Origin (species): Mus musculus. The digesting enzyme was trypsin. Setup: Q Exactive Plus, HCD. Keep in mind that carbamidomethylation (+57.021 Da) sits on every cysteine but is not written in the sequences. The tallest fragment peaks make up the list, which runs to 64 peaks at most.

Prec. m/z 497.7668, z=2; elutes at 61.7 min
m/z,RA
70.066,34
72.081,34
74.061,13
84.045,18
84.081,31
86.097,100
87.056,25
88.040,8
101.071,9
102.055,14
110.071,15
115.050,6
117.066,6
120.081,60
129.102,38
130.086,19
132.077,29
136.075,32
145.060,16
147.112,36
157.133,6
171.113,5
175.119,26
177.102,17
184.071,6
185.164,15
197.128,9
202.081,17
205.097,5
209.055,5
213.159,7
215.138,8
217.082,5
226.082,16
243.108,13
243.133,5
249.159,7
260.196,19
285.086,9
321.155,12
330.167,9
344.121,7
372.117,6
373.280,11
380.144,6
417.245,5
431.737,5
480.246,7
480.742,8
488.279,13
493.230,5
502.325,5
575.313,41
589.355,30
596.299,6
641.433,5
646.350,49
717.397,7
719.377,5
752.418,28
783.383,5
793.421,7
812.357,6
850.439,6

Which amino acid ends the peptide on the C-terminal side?
It is lysine (K).

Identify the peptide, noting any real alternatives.
NQYSELLK
ID confidence: fairly high

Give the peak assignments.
[(147.112, "y1"), (260.196, "y2"), (373.280, "y3"), (502.325, "y4"), (589.355, "y5"), (752.418, "y6"), (243.108, "b2"), (129.102, "y1-H2O"), (130.086, "y1-NH3"), (431.737, "y7-H2O^2"), (226.082, "b2-NH3"), (87.056, "a1"), (330.167, "int. SEL"), (380.144, "int. YSE"), (493.230, "int. YSEL"), (84.045, "imm(E-H2O)"), (84.081, "imm(K-NH3)"), (86.097, "imm(L/I)"), (101.071, "imm(Q)"), (102.055, "imm(E)"), (136.075, "imm(Y)")]
Looks chimeric with: SGGFASALER [z=2] - b2 145.060, y1 175.119, b3 202.081, y3 417.245, y4 488.279, y5 575.313, y6 646.350, y7 793.421, y8 850.439